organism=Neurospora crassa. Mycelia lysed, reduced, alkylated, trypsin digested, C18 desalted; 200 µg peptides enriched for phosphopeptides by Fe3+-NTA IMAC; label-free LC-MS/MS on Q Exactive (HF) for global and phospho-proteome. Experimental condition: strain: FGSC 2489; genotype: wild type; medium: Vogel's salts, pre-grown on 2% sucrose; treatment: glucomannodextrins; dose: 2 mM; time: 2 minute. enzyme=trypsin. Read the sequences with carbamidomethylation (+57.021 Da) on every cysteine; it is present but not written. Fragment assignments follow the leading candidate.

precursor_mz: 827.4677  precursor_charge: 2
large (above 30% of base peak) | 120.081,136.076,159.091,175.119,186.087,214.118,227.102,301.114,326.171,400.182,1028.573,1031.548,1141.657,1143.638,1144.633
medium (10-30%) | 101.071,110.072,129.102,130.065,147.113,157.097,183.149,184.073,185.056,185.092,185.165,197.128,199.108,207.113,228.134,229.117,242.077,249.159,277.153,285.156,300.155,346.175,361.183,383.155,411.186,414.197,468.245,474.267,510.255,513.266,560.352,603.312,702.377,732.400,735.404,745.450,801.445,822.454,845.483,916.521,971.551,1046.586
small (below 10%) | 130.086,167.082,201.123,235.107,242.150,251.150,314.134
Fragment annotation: 175.12: y1 | 361.18: y3 | 474.27: y4 | 603.31: y5 | 702.38: y6 | 801.45: y7 | 971.55: y9 | 1028.57: y10 | 1141.66: y11 | 214.12: b2 | 285.16: b3 | 400.18: b4 | 513.27: b5 | 383.16: b4-NH3 | 228.13: int(IGG) | 300.16: int(ADI) | 301.11: int(NAD) | 414.20: int(NADI)
Possible peptides:
1. VNADIIGGLVVEIGER - 90%
Error: +6.7 ppm
Bonds covered: 12 of 15
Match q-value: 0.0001
Protein: ATP synthase subunit 5, mitochondrial (atp-5, Q9P602)
Position in protein: 184-199
Species: Neurospora crassa
Order taken from the database: V1-N2, G8-L9, G14-E15